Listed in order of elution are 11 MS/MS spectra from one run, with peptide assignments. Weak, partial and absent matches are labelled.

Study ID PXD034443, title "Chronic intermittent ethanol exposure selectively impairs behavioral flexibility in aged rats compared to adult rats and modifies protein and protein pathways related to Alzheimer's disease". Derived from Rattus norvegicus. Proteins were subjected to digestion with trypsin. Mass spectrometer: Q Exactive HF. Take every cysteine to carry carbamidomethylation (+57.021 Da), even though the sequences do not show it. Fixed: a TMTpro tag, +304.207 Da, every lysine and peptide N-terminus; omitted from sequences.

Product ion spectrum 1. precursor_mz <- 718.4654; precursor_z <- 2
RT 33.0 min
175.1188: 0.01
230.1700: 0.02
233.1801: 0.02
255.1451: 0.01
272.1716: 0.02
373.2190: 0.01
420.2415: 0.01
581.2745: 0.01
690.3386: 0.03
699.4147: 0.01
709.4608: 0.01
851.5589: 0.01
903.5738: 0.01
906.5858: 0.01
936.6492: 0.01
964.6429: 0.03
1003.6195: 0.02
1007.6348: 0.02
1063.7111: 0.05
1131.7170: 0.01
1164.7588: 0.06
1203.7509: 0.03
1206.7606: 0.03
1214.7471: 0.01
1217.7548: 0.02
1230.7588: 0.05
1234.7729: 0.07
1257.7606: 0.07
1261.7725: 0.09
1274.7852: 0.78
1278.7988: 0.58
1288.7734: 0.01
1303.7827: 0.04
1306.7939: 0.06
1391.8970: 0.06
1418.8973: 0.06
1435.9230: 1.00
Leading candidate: KNIVTPR - 0.90
Fragment annotation: y(1) = 175.1188; y(2) = 272.1716; y(3) = 373.2190; y(6) = 699.4147; b(2) = 851.5589; b(3) = 964.6429; b(4) = 1063.7111; b(5) = 1164.7588; y(2)-NH3 = 255.1451; a(3) = 936.6492; precursor-H2O++ = 709.4608; precursor = 1435.9230

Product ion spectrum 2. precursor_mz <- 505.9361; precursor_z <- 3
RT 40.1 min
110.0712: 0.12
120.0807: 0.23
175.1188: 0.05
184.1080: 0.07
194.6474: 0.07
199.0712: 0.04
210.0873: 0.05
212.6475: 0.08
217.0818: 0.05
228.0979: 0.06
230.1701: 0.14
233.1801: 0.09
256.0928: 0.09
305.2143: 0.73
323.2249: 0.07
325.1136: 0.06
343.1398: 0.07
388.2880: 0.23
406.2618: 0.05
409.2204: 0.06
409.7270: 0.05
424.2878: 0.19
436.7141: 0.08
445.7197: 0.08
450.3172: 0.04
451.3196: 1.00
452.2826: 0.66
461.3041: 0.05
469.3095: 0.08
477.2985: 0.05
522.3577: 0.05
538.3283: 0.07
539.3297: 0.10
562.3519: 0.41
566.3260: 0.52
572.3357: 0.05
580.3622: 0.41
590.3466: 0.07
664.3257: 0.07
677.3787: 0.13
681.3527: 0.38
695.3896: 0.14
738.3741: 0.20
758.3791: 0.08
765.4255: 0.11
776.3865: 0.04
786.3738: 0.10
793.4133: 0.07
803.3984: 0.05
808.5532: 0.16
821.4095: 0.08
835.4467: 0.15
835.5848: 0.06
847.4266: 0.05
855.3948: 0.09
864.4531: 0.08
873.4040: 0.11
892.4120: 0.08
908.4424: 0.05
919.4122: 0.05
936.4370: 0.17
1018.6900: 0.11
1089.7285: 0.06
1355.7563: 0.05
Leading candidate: FNDGT[Dehydrated]DEK - 0.90
Fragment annotation: y(1) = 451.3196; y(2) = 580.3622; y(3) = 695.3896; y(5) = 835.4467; b(1) = 452.2826; b(2) = 566.3260; b(3) = 681.3527; b(4) = 738.3741; b(5) = 821.4095; b(6) = 936.4370; y(2)-H2O = 562.3519; y(3)-H2O = 677.3787; y(5)-H2O++ = 409.2204; b(3)-NH3 = 664.3257; b(5)-H2O = 803.3984; b(6)-NH3 = 919.4122; a(1) = 424.2878; a(2) = 538.3283; a(5) = 793.4133; a(6) = 908.4424; internal T[Dehydrated]D = 199.0712; internal DGT[Dehydrated] = 256.0928; F immonium = 120.0807; cleaved tag = 305.2143

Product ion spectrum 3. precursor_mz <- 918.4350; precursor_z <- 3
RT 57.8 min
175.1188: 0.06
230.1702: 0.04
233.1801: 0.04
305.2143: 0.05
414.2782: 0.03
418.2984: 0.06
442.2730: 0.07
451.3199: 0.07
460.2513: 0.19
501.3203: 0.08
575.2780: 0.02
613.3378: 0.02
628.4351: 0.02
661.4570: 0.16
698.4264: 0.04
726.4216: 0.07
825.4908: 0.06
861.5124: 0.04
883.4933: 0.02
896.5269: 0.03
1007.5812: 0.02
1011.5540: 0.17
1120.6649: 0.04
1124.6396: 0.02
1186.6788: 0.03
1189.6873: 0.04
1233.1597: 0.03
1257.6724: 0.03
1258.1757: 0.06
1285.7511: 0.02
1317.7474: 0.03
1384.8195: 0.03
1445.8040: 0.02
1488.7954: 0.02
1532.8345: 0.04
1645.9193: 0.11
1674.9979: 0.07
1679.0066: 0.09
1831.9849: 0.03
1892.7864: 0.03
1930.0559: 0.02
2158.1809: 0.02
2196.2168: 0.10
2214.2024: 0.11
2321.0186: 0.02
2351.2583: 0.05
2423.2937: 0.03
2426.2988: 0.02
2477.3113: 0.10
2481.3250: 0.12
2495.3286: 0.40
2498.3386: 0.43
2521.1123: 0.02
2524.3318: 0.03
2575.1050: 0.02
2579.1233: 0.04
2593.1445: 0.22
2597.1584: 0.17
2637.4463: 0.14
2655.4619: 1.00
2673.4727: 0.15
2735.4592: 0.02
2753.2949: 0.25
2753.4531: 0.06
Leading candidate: EEQEYEEELEEEPGQGAK plus a sodium ion in place of a proton (+21.982 Da), site not determined - 0.20; HNRTHTGERPFSCEFCEQR selected as M+1 - 0.10; anything else - 0.70
More than one peptide fits the precursor and some of the fragments.
Fragment annotation (best match): y(1) = 451.3199; y(6) = 861.5124; b(12) = 1892.7864; precursor = 2753.2949; cleaved tag = 305.2143

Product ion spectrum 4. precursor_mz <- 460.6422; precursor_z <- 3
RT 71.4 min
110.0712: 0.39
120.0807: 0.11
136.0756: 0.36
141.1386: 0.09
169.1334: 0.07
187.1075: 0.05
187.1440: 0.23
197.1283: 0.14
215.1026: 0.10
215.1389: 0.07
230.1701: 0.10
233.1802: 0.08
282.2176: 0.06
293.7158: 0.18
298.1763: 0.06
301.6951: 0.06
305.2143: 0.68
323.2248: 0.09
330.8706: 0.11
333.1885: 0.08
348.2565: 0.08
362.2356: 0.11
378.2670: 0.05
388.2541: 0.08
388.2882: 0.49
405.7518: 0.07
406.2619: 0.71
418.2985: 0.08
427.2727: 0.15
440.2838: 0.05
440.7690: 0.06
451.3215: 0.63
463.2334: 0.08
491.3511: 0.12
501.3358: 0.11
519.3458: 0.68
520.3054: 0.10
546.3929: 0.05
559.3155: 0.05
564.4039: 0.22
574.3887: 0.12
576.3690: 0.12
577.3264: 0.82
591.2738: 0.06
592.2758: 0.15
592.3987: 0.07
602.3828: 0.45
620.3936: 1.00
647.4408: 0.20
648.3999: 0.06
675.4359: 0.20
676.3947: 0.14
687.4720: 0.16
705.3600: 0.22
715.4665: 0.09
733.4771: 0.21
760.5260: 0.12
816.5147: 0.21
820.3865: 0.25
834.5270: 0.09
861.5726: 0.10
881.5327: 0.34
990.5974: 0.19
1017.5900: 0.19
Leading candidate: TITIT[Dehydrated]LK - 0.90
Fragment annotation: y(1) = 451.3215; y(2) = 564.4039; y(3) = 647.4408; y(4) = 760.5260; y(5) = 861.5726; b(1) = 406.2619; b(2) = 519.3458; b(3) = 620.3936; b(4) = 733.4771; b(5) = 816.5147; y(2)-H2O = 546.3929; b(2)-H2O = 501.3358; b(3)-H2O = 602.3828; b(4)-H2O = 715.4665; a(1) = 378.2670; a(2) = 491.3511; a(3) = 592.3987; internal TIT[Dehydrated] = 298.1763; cleaved tag = 305.2143

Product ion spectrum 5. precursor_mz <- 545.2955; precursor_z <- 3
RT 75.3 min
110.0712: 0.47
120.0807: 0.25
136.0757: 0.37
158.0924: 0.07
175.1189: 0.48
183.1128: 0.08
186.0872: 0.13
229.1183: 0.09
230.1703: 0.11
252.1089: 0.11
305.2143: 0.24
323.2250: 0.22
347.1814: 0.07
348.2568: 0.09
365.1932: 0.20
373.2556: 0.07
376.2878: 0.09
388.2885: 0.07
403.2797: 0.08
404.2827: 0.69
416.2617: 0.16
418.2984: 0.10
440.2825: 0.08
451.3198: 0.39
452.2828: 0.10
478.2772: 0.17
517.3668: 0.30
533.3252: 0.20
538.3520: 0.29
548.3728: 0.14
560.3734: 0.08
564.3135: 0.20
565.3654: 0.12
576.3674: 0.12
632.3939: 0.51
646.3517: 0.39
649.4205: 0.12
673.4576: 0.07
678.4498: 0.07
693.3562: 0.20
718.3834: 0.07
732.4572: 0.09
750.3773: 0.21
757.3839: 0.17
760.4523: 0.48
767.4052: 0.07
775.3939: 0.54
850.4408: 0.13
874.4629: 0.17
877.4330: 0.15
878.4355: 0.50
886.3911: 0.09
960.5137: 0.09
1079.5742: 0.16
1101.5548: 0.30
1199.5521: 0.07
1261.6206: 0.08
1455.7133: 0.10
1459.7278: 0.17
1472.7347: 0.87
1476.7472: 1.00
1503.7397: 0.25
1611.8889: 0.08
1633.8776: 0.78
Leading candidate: LDVVSYEEVVR with a sodium ion in place of a proton (+21.982 Da) (unlocalised) - 0.90
Fragment annotation: y(1) = 175.1189; y(3) = 373.2556; y(9) = 1101.5548; b(1) = 418.2984; b(2) = 533.3252; b(3) = 632.3939; b(8) = 1261.6206; y(1)-NH3 = 158.0924; y(7)-NH3 = 886.3911; y(10)-NH3 = 1199.5521; precursor = 1633.8776; Y immonium = 136.0757; cleaved tag = 305.2143

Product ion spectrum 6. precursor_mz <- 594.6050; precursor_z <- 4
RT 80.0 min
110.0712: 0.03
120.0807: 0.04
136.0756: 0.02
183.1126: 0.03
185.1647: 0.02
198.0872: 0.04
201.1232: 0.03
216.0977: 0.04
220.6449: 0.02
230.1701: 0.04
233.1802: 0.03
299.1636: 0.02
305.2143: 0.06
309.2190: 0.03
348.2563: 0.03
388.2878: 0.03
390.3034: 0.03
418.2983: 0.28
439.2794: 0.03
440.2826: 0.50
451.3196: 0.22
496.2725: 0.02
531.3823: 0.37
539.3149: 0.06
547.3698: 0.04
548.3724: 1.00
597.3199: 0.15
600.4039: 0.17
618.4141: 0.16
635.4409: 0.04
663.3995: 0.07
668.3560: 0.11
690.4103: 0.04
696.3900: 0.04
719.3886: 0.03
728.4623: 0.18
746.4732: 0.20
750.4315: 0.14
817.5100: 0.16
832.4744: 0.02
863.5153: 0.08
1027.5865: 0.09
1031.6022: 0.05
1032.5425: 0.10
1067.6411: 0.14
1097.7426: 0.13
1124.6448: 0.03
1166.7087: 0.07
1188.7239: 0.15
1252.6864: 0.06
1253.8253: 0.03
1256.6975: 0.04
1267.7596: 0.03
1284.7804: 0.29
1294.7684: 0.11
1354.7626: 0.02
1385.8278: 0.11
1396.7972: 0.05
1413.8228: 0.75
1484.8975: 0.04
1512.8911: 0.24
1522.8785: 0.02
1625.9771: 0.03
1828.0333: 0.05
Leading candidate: LEELKATLPSPDK + a sodium ion in place of a proton (+21.982 Da) (site open) - 0.30; anything else - 0.70
Fragment annotation: y(1) = 451.3196; y(3) = 663.3995; y(4) = 750.4315; b(1) = 418.2983; b(9) = 1625.9771; a(1) = 390.3034; cleaved tag = 305.2143

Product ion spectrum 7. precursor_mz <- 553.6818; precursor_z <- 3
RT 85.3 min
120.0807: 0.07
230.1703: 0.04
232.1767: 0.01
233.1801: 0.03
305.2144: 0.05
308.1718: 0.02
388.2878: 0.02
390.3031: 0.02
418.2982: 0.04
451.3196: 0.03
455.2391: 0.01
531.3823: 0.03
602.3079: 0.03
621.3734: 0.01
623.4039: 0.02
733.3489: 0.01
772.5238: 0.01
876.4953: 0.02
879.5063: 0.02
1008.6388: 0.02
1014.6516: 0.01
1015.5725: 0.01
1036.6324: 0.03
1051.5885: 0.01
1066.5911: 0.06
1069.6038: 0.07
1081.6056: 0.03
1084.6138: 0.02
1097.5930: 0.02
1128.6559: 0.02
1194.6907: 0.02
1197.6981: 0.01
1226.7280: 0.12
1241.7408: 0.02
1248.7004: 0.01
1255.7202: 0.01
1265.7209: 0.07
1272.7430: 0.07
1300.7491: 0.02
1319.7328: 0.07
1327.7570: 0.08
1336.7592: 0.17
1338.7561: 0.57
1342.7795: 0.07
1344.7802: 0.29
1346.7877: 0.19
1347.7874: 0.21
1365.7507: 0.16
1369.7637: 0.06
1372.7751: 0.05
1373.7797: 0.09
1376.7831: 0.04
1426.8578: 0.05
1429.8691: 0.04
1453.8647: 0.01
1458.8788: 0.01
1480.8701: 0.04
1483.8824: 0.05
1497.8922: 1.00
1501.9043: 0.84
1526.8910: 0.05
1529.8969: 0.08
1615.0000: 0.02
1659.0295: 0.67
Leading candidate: LLLQLEATK with a sodium ion in place of a proton (+21.982 Da) (unlocalised) - 0.40; anything else - 0.60
Fragment annotation: y(1) = 451.3196; y(3) = 623.4039; y(6) = 1015.5725; y(7) = 1128.6559; y(8) = 1241.7408; y(8)++ = 621.3734; b(1) = 418.2982; b(2) = 531.3823; b(4) = 772.5238; b(6) = 1036.6324; a(1) = 390.3031; a(6) = 1008.6388; precursor = 1659.0295; cleaved tag = 305.2144

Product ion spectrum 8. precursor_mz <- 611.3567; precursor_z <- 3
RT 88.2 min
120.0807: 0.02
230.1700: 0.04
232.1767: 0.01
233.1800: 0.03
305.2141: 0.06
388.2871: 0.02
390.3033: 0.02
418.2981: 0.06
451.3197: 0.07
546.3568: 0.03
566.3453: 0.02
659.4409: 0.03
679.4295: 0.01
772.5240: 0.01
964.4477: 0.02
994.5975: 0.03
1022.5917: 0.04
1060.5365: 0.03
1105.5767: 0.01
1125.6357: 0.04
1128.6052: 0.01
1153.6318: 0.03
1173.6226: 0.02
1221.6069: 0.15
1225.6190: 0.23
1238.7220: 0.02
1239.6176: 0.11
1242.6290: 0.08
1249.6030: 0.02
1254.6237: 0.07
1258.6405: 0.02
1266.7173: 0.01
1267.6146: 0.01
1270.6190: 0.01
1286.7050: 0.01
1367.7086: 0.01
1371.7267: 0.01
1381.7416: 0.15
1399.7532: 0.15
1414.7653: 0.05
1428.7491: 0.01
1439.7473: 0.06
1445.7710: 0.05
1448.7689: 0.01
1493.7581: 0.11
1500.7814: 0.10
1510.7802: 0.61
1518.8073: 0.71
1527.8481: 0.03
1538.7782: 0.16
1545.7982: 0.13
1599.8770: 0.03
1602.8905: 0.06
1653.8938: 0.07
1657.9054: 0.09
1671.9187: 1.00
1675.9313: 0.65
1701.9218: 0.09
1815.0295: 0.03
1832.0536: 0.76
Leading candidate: unassigned

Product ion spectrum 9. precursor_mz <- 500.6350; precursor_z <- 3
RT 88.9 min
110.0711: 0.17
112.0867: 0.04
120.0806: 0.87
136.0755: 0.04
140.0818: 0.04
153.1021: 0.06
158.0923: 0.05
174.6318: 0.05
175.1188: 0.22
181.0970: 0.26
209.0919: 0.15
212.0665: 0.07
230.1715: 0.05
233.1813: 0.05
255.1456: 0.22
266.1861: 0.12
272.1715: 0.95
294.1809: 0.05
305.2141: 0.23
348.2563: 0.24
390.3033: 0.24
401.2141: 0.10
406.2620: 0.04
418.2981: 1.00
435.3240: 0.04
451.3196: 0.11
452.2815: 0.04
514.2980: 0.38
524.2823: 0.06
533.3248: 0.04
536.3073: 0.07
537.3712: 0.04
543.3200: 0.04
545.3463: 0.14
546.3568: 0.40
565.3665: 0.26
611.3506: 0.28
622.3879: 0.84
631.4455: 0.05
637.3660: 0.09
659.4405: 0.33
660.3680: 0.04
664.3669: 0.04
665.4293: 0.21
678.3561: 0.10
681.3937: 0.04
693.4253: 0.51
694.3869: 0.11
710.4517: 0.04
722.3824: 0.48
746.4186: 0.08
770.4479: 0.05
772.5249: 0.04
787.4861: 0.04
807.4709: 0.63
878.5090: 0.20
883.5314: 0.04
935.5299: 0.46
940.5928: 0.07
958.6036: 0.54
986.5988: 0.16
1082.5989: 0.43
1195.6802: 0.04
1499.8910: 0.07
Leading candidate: LFGALT[Dehydrated]PLEPR - 0.90
Fragment annotation: y(1) = 175.1188; y(2) = 272.1715; y(3) = 401.2141; y(4) = 514.2980; y(5) = 611.3506; y(6) = 694.3869; y(7) = 807.4709; y(8) = 878.5090; y(9) = 935.5299; y(10) = 1082.5989; b(1) = 418.2981; b(2) = 565.3665; b(3) = 622.3879; b(4) = 693.4253; b(7) = 986.5988; y(1)-NH3 = 158.0923; y(2)-NH3 = 255.1456; a(1) = 390.3033; a(2) = 537.3712; a(4) = 665.4293; a(7) = 958.6036; precursor = 1499.8910; internal T[Dehydrated]P-CO = 153.1021; internal T[Dehydrated]P = 181.0970; internal LT[Dehydrated]P = 294.1809; R-NH3 immonium = 112.0867; F immonium = 120.0806; cleaved tag = 305.2141

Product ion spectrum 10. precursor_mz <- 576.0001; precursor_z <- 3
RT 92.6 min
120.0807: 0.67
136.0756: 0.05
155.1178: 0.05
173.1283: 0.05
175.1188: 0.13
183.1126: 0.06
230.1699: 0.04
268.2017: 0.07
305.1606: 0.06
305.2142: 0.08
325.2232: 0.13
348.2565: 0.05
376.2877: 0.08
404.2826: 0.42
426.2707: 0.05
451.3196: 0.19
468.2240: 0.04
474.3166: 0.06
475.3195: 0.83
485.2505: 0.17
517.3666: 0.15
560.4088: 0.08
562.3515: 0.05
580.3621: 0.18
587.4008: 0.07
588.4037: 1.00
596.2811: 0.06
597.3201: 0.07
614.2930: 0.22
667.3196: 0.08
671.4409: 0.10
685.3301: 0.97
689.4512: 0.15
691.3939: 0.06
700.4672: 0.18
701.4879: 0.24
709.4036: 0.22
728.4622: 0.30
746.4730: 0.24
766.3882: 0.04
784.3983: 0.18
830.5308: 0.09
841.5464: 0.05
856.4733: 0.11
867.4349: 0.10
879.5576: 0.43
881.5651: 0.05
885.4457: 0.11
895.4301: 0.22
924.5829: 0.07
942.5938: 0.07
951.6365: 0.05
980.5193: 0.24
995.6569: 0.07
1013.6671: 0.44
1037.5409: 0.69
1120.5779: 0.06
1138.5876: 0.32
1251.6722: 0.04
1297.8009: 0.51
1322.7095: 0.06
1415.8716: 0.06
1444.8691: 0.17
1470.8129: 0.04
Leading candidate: VALTGLT[Dehydrated]VAEYFR - 0.35; anything else - 0.65
Fragment annotation: y(1) = 175.1188; y(3) = 485.2505; y(4) = 614.2930; y(5) = 685.3301; y(6) = 784.3983; y(7) = 867.4349; y(8) = 980.5193; y(9) = 1037.5409; y(10) = 1138.5876; y(11) = 1251.6722; y(12) = 1322.7095; b(1) = 404.2826; b(2) = 475.3195; b(3) = 588.4037; b(4) = 689.4512; b(5) = 746.4730; b(7) = 942.5938; y(2)-NH3 = 305.1606; y(3)-NH3 = 468.2240; y(4)-H2O = 596.2811; y(5)-H2O = 667.3196; y(6)-H2O = 766.3882; y(10)-H2O = 1120.5779; b(4)-H2O = 671.4409; b(5)-H2O = 728.4622; b(6)-H2O = 841.5464; b(7)-H2O = 924.5829; a(1) = 376.2877; a(3) = 560.4088; internal T[Dehydrated]V-CO = 155.1178; internal T[Dehydrated]V = 183.1126; F immonium = 120.0807; Y immonium = 136.0756; cleaved tag = 305.2142

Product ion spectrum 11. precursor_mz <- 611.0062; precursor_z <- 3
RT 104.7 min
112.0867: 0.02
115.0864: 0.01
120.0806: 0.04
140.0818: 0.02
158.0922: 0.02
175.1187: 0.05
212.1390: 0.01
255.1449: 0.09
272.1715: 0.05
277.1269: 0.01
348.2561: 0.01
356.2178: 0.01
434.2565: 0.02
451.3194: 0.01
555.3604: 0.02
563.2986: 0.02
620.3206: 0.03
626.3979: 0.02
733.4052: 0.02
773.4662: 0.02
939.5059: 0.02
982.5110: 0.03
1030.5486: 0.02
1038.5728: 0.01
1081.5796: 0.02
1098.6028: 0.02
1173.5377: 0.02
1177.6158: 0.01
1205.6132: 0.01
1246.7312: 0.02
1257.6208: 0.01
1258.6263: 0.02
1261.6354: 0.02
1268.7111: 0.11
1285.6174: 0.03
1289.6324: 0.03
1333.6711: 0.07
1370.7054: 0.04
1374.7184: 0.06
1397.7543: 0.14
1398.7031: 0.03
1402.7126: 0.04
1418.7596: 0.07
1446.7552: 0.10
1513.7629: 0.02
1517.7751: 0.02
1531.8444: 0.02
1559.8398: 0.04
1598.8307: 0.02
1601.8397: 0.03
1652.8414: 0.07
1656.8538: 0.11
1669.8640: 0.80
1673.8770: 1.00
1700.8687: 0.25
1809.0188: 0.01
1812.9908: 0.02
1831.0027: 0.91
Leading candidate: unknown